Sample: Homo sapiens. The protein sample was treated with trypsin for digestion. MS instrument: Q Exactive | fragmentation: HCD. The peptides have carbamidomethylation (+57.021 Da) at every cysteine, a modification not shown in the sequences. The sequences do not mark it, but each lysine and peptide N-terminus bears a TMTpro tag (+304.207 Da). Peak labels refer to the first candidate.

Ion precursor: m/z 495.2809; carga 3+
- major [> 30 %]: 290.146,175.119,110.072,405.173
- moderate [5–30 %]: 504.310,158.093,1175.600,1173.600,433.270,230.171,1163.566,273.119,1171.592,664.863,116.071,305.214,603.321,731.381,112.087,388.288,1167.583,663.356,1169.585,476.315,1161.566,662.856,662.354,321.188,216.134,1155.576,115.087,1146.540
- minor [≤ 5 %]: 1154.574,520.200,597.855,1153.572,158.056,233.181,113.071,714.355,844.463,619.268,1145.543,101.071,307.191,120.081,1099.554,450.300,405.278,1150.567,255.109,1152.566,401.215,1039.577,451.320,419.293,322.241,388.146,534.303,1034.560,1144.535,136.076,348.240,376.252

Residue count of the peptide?
Number of residues: 7.

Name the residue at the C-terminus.
Residue: arginine (R).

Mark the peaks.
- immonium Q, 101.071
- immonium R-NH3, 112.087
- y1-NH3, 158.093
- y1, 175.119
- y2-NH3, 273.119
- y2, 290.146
- whole tag, 305.214
- y3-NH3, 388.146
- y3, 405.173
- a1, 405.278
- b1, 433.270
- y4, 520.200
- b5^2, 597.855
- y5, 619.268

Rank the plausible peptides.
QKVDDDR [0.99]

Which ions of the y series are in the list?
y1, y2, y3, y4 and y5.